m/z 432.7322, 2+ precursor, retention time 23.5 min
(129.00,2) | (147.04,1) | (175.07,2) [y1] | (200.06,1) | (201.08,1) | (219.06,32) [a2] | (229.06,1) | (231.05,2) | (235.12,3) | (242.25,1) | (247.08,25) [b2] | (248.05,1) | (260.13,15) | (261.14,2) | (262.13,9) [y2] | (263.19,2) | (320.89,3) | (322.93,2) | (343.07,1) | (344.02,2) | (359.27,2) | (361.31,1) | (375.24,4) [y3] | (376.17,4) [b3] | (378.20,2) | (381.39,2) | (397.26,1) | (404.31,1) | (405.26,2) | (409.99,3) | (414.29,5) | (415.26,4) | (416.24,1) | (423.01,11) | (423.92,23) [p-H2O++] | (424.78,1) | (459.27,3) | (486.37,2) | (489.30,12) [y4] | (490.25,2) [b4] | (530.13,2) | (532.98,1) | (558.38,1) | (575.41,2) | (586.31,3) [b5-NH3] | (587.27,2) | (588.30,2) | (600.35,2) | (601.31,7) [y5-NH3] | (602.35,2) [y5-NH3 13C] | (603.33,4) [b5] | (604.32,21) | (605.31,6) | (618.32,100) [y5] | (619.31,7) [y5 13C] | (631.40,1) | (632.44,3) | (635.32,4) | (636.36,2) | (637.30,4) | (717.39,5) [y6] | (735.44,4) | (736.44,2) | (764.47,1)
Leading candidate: FVENISR
ID confidence: 99%
Modified residues: none; Calculated mass: 863.4501 Da; Share of listed intensity explained: 63%; Bond coverage: 6 of 6; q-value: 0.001; Measured neutral mass: 863.450 Da; Order not shown by the fragments: none

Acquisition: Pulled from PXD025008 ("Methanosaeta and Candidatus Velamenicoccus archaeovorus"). Recorded for this sample: run type: fraction series; organism: Methanosaeta and Candidatus Velamenicoccus archaeovorus (enrichment culture); material: cells; medium: methanogenic medium with limonene as carbon source; fraction: gel slice 10. Protease for the digest: trypsin. Instrument: LTQ Orbitrap Velos; fragmentation: CID. Fragments were measured at unit resolution, so match them within 0.5 m/z.